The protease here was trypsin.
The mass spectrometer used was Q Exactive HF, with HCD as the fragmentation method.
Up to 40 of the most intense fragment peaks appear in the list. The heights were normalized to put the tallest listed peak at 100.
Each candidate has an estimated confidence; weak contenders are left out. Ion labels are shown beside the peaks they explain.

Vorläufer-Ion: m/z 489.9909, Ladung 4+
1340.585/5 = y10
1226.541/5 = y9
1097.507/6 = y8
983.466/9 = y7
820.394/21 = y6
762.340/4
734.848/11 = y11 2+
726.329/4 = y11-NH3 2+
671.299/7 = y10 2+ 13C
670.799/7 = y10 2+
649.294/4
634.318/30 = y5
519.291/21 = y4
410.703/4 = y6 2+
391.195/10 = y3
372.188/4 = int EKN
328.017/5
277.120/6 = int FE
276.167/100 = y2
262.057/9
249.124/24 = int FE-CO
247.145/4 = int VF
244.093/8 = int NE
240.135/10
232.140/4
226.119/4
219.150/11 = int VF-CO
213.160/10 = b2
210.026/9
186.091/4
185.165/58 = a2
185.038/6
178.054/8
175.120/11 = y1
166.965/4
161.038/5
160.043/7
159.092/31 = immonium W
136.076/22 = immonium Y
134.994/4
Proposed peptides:
1. LVFEKNENYWDKDTR (prob. 0.99)
Precursor error: -1.7 ppm
Explained intensity: 83%
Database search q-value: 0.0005